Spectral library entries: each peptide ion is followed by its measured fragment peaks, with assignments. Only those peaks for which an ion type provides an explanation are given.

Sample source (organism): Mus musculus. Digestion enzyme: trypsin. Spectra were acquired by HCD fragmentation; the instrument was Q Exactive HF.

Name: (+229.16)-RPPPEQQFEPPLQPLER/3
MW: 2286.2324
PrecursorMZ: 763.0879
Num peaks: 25
120.08 49 immonium F
175.12 50 y1
230.17 100 whole tag
308.20 6 internal PPL
339.20 18 internal PLQ
340.19 7 internal PLE
386.27 40 b1
403.74 16 b5(2+)
436.26 40 internal PPLQ
467.77 15 b6(2+)
497.27 25 y4-17
514.30 47 y4
531.80 19 b7(2+)
605.33 7 b8(2+)
642.36 6 y5
789.45 6 b5-17
806.47 20 b5
852.49 55 y7
932.52 17 y8-17
934.53 9 b6
949.55 100 y8
1078.59 7 y9
1225.66 15 y10
1310.70 8 a9
1338.70 6 b9
P(correct): 99%

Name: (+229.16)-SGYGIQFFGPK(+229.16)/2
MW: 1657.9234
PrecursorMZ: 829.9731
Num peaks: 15
120.08 7 immonium F
136.08 34 immonium Y
230.17 100 whole tag
289.21 8 a1
317.20 7 b1
374.22 9 b2
376.28 28 y1
473.33 8 y2
509.29 10 a3
530.35 18 y3
594.31 35 b4
677.42 9 y4
679.40 10 a5
707.39 7 b5
835.45 31 b6
P(correct): 99%

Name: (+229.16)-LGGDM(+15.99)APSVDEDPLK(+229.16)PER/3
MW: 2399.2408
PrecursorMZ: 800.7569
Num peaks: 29
175.12 42 y1
230.17 100 whole tag
315.26 14 a1
343.25 14 b1
384.19 12 y3-17
399.19 9 internal PSVD
400.28 7 b2
401.21 28 y3
457.30 5 b3
484.81 85 y6(2+)
544.33 19 a4
568.40 21 internal PLK(+229.16)
572.32 58 b4
606.84 7 y8(2+)
643.26 5 internal PSVDED
655.36 19 b5-64
719.36 8 b5
726.40 29 b6-64
762.40 5 a6
790.40 7 b6
794.50 6 internal PLK(+229.16)PE
805.93 4 y12(2+)
910.49 5 b8-64
951.58 6 y6-17
968.61 45 y6
1124.58 5 b10-64
1368.65 11 b12-64
1610.85 5 y12
1611.85 6 y12 13C
P(correct): 99%